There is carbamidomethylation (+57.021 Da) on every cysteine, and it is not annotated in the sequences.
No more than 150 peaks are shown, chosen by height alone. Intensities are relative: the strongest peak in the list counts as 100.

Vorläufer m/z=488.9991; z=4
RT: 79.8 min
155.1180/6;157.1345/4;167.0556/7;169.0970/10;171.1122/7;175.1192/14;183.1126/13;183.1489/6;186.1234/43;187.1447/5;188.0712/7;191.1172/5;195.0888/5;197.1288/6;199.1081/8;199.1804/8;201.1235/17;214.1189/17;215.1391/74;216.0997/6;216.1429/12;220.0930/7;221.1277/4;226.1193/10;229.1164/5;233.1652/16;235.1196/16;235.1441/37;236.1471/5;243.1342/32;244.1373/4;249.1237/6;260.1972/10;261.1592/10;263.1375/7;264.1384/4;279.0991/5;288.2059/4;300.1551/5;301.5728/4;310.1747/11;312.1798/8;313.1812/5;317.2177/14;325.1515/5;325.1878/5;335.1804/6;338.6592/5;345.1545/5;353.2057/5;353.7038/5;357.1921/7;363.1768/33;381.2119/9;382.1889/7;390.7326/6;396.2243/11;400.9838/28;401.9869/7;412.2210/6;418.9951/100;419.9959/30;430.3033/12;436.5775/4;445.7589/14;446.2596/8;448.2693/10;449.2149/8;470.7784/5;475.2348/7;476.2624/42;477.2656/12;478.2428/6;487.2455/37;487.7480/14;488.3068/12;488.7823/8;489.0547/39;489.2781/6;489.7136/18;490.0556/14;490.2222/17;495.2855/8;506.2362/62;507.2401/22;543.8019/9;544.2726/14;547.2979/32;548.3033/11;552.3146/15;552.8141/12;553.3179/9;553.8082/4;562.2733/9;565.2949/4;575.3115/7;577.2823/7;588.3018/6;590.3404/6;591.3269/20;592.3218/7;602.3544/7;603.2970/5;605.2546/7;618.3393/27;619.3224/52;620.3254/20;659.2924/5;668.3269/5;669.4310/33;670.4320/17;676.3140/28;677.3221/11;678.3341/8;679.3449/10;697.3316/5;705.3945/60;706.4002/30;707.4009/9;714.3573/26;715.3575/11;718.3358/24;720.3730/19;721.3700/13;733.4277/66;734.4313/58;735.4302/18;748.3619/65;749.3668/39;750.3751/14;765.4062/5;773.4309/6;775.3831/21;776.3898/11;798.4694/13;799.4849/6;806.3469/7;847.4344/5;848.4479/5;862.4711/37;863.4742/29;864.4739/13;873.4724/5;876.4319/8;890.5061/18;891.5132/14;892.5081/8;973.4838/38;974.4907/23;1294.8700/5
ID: HGPAIAAFTNPTVNSYHR
Conf.: secure, 99%
Mods: none
Formula: C87H129N27O25
Bond coverage: 15 of 17
Source protein: Glutamine synthetase (glnA, O66514)
Location: 304-321
Species: Aquifex aeolicus
Precursor neutral mass: 1951.967 Da
What each peak is: 175.1192 = y1 | 195.0888 = b2 | 226.1193 = GPA internal | 312.1798 = y2 | 335.1804 = a4 | 338.6592 = y5²⁺ | 363.1768 = b4 | 412.2210 = NPTV internal | 448.2693 = a5 | 475.2348 = y3 | 476.2624 = b5 | 477.2656 = b5 iso1 | 478.2428 = y8-H2O²⁺ | 487.2455 = y8²⁺ | 487.7480 = y8²⁺ iso1 | 544.2726 = y9²⁺ | 547.2979 = b6 | 548.3033 = b6 iso1 | 562.2733 = y4 | 590.3404 = a7 | 618.3393 = b7 | 659.2924 = y5-NH3 | 668.3269 = y11²⁺ | 676.3140 = y5 | 677.3221 = y5 iso1 | 765.4062 = b8 | 775.3831 = y6 | 776.3898 = y6 iso1 | 876.4319 = y7 | 973.4838 = y8 | 974.4907 = y8 iso1

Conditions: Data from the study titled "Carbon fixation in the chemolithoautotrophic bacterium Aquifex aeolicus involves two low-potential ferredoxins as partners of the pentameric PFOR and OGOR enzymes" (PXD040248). Species sampled: Aquifex aeolicus. Experimental condition: strain: VF5; material: cells; medium: SME mineral medium with thiosulfate under H2/CO2; time: late exponential phase; extract: total protein extract (5% SDS), S-Trap digestion. Digestion protease: trypsin. The peptide ions were fragmented by HCD; the mass spectrometer was Q Exactive.